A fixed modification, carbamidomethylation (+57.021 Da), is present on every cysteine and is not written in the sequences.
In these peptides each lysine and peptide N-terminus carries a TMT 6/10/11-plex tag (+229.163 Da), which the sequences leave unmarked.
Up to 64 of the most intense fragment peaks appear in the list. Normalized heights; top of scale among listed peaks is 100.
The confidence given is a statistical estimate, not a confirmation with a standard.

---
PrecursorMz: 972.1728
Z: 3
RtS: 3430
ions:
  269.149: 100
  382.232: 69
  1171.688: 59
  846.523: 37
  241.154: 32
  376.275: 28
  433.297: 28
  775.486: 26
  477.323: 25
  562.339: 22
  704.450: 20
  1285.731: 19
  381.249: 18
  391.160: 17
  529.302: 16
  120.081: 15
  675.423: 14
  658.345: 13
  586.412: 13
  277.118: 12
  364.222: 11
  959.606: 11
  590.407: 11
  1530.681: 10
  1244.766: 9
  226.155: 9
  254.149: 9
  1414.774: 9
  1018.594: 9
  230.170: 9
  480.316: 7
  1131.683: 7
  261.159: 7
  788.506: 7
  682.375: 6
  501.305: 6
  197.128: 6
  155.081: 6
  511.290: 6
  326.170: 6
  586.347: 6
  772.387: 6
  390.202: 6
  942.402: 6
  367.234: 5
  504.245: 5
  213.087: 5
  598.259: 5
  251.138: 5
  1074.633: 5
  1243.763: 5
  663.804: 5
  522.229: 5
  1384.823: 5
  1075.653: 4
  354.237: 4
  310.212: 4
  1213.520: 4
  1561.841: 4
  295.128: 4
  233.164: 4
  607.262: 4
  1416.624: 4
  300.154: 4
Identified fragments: 376.275 = y1 +K, 433.297 = y2 +G, 562.339 = y3 +E, 675.423 = y4 +I, 788.506 = y5 +L, 1018.594 = y7 +TE, 1131.683 = y8 +I, 1384.823 = y11 +PGV, 942.402 = b6, 1530.681 = b12, 1213.520 = b9-H2O, 120.081 = imm F, 230.170 = whole tag
Plausible peptides:
1) YDDFGDTSTLADPGVITELIEGK, 90%
Elemental formula: C124[13C]8H206N26[15N]2O45 | Monoisotopic mass: 2913.4901 Da | Precursor mass error: +2.2 ppm | Matched intensity: 19% | Protein: Acetyl-coenzyme A synthetase (acs, A0ABX6NI47) | Location: 633-655 | Organism: Oceanidesulfovibrio marinus | Stretches of unproven order: Y1-D6, T7-D12, P13-V15, T17-E18

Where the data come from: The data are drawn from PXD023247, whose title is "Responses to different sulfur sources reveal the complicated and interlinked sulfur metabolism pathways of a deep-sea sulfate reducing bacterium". The sample derives from Oceanidesulfovibrio marinus. The sample: run type: fraction series; strain: CS1; material: cells. Digest: trypsin. The instrument was Q Exactive Plus, and the fragmentation method was HCD.